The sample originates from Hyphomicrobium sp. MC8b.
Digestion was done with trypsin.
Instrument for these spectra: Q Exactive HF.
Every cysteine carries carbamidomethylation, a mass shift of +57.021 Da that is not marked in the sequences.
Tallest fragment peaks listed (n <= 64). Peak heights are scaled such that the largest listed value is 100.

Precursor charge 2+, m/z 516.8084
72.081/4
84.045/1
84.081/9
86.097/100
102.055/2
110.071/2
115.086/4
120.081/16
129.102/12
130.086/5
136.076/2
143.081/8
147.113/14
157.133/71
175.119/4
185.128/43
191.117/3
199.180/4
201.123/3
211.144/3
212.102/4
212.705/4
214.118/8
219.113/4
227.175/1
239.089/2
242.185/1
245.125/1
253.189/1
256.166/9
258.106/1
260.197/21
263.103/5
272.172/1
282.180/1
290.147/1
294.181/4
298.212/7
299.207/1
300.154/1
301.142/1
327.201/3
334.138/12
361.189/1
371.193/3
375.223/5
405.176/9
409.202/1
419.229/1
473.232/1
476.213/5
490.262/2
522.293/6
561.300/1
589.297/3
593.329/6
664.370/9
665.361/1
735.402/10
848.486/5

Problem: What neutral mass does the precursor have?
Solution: The value is 1031.602 Da, the product of (m/z − 1.00728) and 2.

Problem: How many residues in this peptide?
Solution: 10 amino acid residues.

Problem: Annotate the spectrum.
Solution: 84.081 [imm(K-NH3)], 86.097 [imm(L/I)], 115.086 [internal AA-CO], 120.081 [imm(F)], 129.102 [y1-H2O], 130.086 [y1-NH3], 143.081 [internal AA], 147.113 [y1], 157.133 [a2], 185.128 [b2], 191.117 [internal AF-CO], 199.180 [internal LL-CO], 214.118 [internal AAA], 219.113 [internal AF], 227.175 [internal LL], 242.185 [y2-H2O], 256.166 [internal LAA], 260.197 [y2], 263.103 [internal FD], 290.147 [internal AAF], 298.212 [b3], 327.201 [internal LAAA], 334.138 [internal AFD], 361.189 [internal AAAF], 375.223 [y3], 405.176 [internal AAFD], 522.293 [y4], 593.329 [y5], 664.370 [y6], 735.402 [y7], 848.486 [y8]

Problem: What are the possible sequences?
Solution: ALLAAAFDIK
Confidence: secure

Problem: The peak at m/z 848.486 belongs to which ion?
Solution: The peak at m/z 848.486 is assigned to y8, which represents the last 8 residues (LAAAFDIK), charge 1+.

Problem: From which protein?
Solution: Microcin C transport system ATP-binding protein (SAMN04488557_0463, A0A1I7MVI8, Hyphomicrobium facile), residues 525 to 534 (other genes whose proteins hold it: 1).

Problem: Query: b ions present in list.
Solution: b2 and b3.

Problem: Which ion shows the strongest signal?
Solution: The identity of the m/z 86.097 peak is imm(L/I): the immonium ion of leucine or isoleucine.